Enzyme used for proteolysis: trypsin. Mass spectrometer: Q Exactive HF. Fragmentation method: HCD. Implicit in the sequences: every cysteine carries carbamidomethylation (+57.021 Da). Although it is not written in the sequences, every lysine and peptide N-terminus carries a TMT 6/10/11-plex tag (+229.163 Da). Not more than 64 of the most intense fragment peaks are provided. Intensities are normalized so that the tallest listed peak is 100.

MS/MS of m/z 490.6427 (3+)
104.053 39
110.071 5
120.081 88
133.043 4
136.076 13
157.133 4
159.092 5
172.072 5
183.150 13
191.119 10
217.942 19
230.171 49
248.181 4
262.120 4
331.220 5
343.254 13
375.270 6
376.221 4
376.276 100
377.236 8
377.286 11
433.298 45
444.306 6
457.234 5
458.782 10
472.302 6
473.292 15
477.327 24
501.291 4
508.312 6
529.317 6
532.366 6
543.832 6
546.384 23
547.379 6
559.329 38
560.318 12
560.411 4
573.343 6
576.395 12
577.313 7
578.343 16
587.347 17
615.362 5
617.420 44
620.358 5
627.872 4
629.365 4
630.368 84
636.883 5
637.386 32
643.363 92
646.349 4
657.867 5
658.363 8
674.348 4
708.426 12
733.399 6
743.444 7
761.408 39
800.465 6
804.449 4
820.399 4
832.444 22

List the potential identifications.
* LEGNPIALGK | confident

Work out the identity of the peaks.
{"230.17": "whole tag", "343.25": "b1", "376.28": "y1", "433.30": "y2", "444.31": "a2", "472.30": "b2", "529.32": "b3", "546.38": "y3", "617.42": "y4", "643.36": "b4"}

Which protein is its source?
Mimecan (Ogn, A0ABK0M5J2), residues 378 to 387.

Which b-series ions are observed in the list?
b1, b2, b3 and b4.

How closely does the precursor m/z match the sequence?
The error is +3.0 ppm, given a calculated m/z of 490.6412.

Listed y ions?
y1, y2, y3 and y4.